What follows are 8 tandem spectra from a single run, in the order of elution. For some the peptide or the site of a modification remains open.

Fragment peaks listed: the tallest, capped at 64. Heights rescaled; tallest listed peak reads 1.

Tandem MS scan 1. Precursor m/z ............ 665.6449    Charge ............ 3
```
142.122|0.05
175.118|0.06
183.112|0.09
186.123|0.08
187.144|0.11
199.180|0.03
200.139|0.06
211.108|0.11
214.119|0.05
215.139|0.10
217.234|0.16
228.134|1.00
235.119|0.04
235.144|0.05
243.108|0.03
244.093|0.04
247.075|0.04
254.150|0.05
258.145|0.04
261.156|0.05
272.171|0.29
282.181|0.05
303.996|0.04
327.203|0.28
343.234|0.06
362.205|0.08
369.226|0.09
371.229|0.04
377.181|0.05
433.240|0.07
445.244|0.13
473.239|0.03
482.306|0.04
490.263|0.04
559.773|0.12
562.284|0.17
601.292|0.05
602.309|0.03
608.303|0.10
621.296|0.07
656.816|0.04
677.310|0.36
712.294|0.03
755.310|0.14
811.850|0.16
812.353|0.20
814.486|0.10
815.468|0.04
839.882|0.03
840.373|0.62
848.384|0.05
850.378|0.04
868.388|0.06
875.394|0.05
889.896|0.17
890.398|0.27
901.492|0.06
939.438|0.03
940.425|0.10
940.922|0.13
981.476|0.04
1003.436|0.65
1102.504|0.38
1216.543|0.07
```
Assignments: 848.384 y7 | 755.310 y13^2 | 811.850 y14^2 | 889.896 y16^2 | 940.425 y17^2 | 215.139 b2 | 371.229 b4 | 254.150 b3-H2O | 187.144 a2 | 343.234 a4 | 812.353 y14^2 M+1 | 890.398 y16^2 M+1 | 940.922 y17^2 M+1
Peptide matches:
1. ITGVISDDQTDMDRSPDK with an M+2 precursor: 0.75
Observed mass: 1993.913 Da (M+2 peak)

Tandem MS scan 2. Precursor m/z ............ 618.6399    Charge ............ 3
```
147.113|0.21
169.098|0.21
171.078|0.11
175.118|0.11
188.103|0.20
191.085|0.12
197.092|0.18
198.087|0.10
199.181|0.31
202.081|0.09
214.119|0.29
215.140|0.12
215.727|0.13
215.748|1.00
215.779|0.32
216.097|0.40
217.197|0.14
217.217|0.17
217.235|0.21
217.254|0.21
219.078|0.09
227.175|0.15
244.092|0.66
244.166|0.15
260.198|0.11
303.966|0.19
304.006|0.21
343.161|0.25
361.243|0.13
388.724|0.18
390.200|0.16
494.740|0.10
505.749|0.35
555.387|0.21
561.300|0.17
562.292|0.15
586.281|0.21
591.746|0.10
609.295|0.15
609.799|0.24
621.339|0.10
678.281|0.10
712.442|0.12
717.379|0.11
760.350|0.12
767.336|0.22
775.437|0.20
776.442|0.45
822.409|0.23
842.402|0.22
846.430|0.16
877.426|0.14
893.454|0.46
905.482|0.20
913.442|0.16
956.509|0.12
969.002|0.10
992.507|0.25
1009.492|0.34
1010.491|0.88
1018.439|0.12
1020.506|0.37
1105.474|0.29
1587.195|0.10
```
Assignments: 147.113 y1 | 244.166 y2 | 842.402 y8 | 913.442 y9 | 1010.491 y10 | 505.749 y10^2 | 562.292 y11^2 | 877.426 y17^2 | 214.119 b2 | 197.092 b2-NH3
Peptide matches:
1. VNSNSLDLPASSDTHAPK with an M+1 precursor: 0.90
Modifications: none | Observed mass: 1852.898 Da (M+1 peak)

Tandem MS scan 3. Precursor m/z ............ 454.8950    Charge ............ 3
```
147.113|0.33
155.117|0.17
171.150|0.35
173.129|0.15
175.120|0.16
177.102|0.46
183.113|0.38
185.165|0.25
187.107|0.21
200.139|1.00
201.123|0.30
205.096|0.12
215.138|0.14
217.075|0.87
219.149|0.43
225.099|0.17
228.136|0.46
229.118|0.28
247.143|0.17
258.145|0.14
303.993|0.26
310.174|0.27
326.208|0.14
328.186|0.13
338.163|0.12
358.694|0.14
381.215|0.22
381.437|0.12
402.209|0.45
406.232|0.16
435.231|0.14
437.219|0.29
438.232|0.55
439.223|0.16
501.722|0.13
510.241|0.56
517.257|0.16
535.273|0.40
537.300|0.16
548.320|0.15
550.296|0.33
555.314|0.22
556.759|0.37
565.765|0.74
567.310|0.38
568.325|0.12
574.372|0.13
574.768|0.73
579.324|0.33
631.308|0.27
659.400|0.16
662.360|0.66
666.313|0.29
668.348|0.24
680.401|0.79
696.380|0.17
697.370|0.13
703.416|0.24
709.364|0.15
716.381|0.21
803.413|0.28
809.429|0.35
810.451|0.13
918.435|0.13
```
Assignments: 147.113 y1 | 406.232 y4 | 535.273 y5 | 666.313 y6 | 437.219 b4 | 550.296 b5 | 697.370 b6 | 200.139 y2-H2O | 201.123 y2-NH3 | 517.257 y5-H2O
Peptide matches:
1. EHGLIFMETSAK: 0.80
Observed mass: 1361.663 Da

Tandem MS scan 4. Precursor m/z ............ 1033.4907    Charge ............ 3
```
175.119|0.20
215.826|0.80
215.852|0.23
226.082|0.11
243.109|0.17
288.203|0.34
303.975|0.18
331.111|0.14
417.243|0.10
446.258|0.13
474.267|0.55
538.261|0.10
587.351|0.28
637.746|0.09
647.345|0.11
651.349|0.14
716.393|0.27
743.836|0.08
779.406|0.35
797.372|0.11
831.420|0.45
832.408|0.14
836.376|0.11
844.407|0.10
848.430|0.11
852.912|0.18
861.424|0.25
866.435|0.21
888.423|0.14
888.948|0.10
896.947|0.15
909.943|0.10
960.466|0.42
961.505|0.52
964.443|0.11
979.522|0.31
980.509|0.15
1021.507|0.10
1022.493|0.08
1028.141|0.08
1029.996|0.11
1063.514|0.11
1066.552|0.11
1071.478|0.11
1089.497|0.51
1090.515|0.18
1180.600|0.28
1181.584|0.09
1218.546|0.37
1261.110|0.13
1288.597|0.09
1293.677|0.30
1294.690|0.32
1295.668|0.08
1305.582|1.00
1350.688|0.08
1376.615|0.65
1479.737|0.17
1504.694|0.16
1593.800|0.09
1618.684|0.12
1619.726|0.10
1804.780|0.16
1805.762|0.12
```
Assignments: 175.119 y1 | 288.203 y2 | 417.243 y3 | 474.267 y4 | 587.351 y5 | 716.393 y6 | 831.420 y7 | 960.466 y8 | 1089.497 y9 | 1218.546 y10 | 1305.582 y11 | 1376.615 y12 | 1504.694 y13 | 1804.780 y16 | 538.261 b5 | 651.349 b6 | 779.406 b7 | 866.435 b8 | 979.522 b9 | 1066.552 b10 | 1180.600 b11 | 1293.677 b12 | 647.345 b12^2 | 1350.688 b13 | 1479.737 b14 | 1593.800 b15 | 861.424 b16^2 | 896.947 b17^2 | 743.836 y13-H2O^2 | 848.430 b8-H2O | 961.505 b9-H2O | 852.912 b16-NH3^2 | 888.423 b17-NH3^2 | 243.109 int(NQ) | 1294.690 b12 M+1
Peptide matches:
1. IAESHLQSISNLGENQASEEEDELGELR with an M+1 precursor: 0.99
Modifications: none | Observed mass: 3097.450 Da (M+1 peak)

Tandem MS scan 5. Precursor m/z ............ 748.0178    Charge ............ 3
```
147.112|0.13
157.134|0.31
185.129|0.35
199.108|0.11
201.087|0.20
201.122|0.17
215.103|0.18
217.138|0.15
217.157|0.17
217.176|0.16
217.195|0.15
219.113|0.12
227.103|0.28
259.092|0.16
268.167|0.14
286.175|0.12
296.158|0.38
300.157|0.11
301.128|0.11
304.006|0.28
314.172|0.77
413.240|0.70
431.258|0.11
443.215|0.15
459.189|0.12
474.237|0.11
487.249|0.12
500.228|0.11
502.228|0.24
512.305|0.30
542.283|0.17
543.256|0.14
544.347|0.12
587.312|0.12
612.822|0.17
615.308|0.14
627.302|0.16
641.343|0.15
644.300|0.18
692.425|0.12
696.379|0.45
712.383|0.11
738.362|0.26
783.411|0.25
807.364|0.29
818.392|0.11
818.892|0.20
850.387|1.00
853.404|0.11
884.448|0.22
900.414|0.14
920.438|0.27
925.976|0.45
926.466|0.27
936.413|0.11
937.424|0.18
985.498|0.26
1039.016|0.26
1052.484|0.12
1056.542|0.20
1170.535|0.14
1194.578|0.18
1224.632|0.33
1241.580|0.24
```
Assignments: 147.112 y1 | 543.256 y5 | 644.300 y6 | 807.364 y7 | 1170.535 y10 | 1241.580 y11 | 850.387 y15^2 | 185.129 b2 | 314.172 b3 | 443.215 b4 | 542.283 b5 | 818.392 y15-CH4SO^2 | 296.158 b3-H2O | 157.134 a2 | 286.175 a3 | 459.189 int(VPM[+15.9949]D) | 818.892 y15-CH4SO^2 M+1
Peptide matches:
1. LAEEVPM[+15.9949]DVASYLYTGDSHK with an M+1 precursor: 0.85
2. LAEEVP[+15.9949]MDVASYLYTGDSHK with an M+1 precursor: 0.15
These differ only in where the modification sits.
Modifications: oxidation on M7 | Observed mass: 2241.032 Da (M+1 peak)

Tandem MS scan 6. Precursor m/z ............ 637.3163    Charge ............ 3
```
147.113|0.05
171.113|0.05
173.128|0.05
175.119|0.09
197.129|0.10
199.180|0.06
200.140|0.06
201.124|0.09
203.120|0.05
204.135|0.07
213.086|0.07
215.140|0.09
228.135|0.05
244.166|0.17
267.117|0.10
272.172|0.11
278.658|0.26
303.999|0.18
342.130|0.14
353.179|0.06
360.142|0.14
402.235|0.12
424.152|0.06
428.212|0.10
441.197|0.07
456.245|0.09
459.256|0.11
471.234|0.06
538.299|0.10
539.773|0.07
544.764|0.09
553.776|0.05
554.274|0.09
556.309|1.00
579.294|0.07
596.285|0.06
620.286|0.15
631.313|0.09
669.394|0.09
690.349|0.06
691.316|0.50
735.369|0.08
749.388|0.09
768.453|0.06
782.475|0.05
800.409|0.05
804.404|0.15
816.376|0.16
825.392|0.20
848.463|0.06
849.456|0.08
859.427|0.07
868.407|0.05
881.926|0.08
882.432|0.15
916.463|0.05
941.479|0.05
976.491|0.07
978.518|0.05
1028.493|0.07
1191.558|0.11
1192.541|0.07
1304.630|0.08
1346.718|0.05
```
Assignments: 175.119 y1 | 620.286 y5 | 691.316 y6 | 804.404 y7 | 941.479 y8 | 471.234 y8^2 | 1028.493 y9 | 749.388 y13^2 | 579.294 y15^3 | 882.432 b8 | 553.776 b10^2 | 868.407 b16^2 | 859.427 y15-H2O^2 | 544.764 b10-H2O^2 | 631.313 prec-H2O^3
Peptide matches:
1. SSHTWVALSHIAGLC[+57.0215]N[+0.9840]R: 0.85
Modifications: carbamidomethylation on C15 and deamidation on N16 | Error: +0.3 ppm | Observed mass: 1908.927 Da

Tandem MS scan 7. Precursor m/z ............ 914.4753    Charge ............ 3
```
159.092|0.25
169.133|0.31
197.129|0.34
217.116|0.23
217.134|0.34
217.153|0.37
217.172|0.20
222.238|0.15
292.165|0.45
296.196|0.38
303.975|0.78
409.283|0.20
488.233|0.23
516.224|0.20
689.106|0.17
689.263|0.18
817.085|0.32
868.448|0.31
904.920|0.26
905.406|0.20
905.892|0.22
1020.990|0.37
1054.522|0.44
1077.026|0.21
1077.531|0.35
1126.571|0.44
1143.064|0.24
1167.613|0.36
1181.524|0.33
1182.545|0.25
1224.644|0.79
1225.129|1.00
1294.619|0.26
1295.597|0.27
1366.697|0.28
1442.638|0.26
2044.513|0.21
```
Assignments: 868.448 y7 | 1054.522 y8 | 1167.613 y9 | 1366.697 y11 | 1077.026 y18^2 | 1126.571 y19^2 | 1224.644 y21^2 | 292.165 b2 | 296.196 int(PVV) | 409.283 int(PVVL) | 159.092 immonium W | 1077.531 y18^2 M+1
Peptide matches:
1. YKPVVLTDDQVDQALWEDHVLQK with an M+2 precursor: 0.90
Modifications: none | Observed mass: 2740.404 Da (M+2 peak)

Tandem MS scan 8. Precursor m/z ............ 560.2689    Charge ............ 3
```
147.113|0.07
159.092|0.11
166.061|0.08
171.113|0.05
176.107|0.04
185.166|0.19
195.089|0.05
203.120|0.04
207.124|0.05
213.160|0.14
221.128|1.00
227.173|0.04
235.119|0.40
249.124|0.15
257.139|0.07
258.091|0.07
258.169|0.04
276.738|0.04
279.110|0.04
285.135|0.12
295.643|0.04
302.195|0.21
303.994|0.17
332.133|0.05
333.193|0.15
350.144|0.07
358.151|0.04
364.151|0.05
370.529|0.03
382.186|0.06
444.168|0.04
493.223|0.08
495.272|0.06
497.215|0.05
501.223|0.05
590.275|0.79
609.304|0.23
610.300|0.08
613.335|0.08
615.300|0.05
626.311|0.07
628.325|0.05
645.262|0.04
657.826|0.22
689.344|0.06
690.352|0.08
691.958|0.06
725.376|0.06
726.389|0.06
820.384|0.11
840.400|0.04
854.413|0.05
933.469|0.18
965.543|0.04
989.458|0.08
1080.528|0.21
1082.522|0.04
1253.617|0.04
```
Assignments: 147.113 y1 | 333.193 y2 | 493.223 y3 | 590.275 y4 | 295.643 y4^2 | 689.344 y5 | 820.384 y6 | 933.469 y7 | 1080.528 y8 | 609.304 y9^2 | 657.826 y10^2 | 249.124 b2 | 364.151 b3 | 989.458 b8 | 840.400 b7-H2O | 221.128 a2 | 207.124 int(PH-CO) | 235.119 int(PH) | 257.139 int(HF-CO) | 258.091 int(PC[+57.0215]) | 285.135 int(HF) | 350.144 int(DPH) | 382.186 int(PHF) | 444.168 int(PC[+57.0215]W) | 495.272 int(PHFL) | 497.215 int(FDPH) | 626.311 int(PHFLM) | 725.376 int(PHFLMV) | 159.092 immonium W | 690.352 y5 M+1
Peptide matches:
1. TFDPHFLMVPC[+57.0215]WK with an M+1 precursor: 0.99
Modifications: carbamidomethylation on C11 | Observed mass: 1677.785 Da (M+1 peak)

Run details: The analysed material came from Bos taurus. Experimental condition: material: hypothalamic arcuate nucleus. Proteins were digested with trypsin. The peptide ions were fragmented by HCD; the mass spectrometer was Q Exactive HF.